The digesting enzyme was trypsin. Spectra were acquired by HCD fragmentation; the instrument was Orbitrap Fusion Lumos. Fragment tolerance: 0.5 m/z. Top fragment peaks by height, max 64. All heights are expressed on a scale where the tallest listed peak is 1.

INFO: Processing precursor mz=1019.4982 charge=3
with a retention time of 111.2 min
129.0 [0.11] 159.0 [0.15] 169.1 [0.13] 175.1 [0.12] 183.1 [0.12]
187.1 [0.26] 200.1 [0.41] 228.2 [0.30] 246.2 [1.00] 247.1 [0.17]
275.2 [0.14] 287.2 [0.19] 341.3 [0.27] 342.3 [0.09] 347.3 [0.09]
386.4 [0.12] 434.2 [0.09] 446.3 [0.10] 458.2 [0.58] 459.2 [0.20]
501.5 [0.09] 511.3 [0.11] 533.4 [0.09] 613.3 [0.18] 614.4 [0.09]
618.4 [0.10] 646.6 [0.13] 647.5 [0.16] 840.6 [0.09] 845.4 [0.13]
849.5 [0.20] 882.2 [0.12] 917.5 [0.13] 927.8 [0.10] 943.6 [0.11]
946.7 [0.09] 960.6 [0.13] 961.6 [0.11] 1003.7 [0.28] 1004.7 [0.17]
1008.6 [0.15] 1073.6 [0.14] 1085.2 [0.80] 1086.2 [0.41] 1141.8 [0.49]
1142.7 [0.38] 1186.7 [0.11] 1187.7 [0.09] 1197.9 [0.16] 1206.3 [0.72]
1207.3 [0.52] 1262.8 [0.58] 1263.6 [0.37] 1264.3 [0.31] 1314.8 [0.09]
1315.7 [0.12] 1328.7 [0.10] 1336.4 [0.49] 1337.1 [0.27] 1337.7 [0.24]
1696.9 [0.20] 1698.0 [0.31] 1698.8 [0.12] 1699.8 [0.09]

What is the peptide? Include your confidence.
VSAQFLELYNEEILDLFDSTRDPDAR (confident, 99%)

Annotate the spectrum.
159.0 is a(2) | 169.1 is b(2)-H2O | 175.1 is y(1) | 187.1 is b(2) | 228.2 is y(2)-H2O | 246.2 is y(2) | 287.2 is y(5)²⁺ | 386.4 is b(4) | 458.2 is y(4) | 459.2 is y(4) 13C | 533.4 is b(5) | 618.4 is a(6) | 882.2 is y(15)²⁺ | 917.5 is y(8) | 946.7 is y(16)²⁺ | 1003.7 is y(17)²⁺ | 1085.2 is y(18)²⁺ | 1141.8 is y(19)²⁺ | 1206.3 is y(20)²⁺ | 1262.8 is y(21)²⁺ | 1336.4 is y(22)²⁺

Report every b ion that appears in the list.
b2, b4 and b5.

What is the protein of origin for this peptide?
Kinesin-like protein KIF21B (Kif21b, Q9QXL1), residues 143 to 168.

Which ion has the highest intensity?
For m/z 246.2, the assignment is y(2): the last 2 residues (AR), charge 1+.

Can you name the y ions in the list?
y1, y2, y4, y5, y8, y15, y16, y17, y18, y19, y20, y21 and y22.